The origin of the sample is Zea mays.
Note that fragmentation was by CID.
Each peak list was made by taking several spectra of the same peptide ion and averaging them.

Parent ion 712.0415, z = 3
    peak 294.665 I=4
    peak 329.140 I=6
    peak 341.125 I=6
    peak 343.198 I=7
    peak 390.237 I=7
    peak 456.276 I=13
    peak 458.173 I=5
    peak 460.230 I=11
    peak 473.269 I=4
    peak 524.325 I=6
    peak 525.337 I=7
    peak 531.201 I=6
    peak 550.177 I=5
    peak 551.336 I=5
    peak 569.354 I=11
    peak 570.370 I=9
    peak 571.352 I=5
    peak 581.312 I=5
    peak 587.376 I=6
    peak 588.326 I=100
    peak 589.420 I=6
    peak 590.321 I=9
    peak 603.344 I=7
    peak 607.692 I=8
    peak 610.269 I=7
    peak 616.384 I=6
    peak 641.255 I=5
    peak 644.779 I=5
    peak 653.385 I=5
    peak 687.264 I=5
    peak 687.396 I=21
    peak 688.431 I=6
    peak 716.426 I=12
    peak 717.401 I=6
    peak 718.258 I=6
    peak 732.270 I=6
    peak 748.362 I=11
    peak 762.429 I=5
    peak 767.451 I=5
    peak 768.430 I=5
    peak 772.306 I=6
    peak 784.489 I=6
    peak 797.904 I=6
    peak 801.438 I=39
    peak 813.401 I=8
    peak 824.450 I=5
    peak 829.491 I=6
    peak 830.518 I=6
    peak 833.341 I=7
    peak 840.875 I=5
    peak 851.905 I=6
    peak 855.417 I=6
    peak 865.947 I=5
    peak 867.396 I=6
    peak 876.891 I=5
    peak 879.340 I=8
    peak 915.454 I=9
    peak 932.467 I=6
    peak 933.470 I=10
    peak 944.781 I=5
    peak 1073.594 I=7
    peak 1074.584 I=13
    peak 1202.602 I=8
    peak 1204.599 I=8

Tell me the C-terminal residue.
Lysine, written K.

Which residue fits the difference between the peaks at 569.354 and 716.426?
The two peaks differ by 147.072; this matches phenylalanine (F), residue mass 147.068.

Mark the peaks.
y6+ (588.326) | y6++ (294.665) | y7+ +V (687.396) | y8+ +N (801.438) | y9+ +M (932.467) | b4+ (456.276) | b5+ +I (569.354) | b6+ +F (716.426) | b7+ +L (829.491) | b9+ +ED (1073.594) | b10+ +E (1202.602) | y5-H2O+ (473.269) | y9-NH3+ (915.454) | y12-NH3++ (644.779) | b5-H2O+ (551.336) | a6+ (688.431) | internal PSGS (329.140)

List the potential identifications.
TILQIFLEDEMNVPSGSLK (confident)

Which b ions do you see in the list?
b4, b5, b6, b7, b9 and b10.

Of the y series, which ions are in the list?
y6, y7, y8 and y9.